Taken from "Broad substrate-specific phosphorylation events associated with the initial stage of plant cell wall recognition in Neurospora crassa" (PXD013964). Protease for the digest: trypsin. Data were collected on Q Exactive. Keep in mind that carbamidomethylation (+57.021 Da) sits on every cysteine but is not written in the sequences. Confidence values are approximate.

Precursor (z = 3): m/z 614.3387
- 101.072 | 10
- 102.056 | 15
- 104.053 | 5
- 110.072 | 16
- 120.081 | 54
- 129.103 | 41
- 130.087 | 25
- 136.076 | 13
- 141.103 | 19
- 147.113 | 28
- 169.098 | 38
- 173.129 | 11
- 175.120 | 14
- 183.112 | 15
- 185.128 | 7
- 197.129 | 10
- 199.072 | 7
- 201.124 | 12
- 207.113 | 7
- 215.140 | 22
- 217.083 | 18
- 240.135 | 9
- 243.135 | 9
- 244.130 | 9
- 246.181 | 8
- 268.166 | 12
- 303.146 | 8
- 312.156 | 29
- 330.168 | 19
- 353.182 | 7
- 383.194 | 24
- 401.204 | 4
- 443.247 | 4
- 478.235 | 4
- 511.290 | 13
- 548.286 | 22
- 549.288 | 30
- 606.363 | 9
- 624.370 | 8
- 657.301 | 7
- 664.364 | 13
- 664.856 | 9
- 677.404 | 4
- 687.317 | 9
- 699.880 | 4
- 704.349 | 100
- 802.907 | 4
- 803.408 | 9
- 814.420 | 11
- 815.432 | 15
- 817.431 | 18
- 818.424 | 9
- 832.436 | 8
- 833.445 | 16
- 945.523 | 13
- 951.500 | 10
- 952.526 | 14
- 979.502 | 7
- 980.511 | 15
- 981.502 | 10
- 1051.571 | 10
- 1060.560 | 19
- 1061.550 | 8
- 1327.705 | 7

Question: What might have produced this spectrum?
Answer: LSEIAPAVDKIPNGFNR [very high, 99%]

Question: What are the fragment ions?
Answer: imm E 102.06, imm F 120.08, a2 173.13, y1 175.12, b2-H2O 183.11, b2 201.12, int. APA 240.14, int. PAV 268.17, b3-H2O 312.16, b3 330.17, int. PAVD 383.19, int. SEIA 401.20, b4 443.25, int. PAVDK 511.29, int. PAVDKI 624.37, y12²⁺ 664.36, y6-NH3 687.32, y13²⁺ 699.88, y6 704.35, y7 817.43, y8 945.52, y9 1060.56, y12 1327.71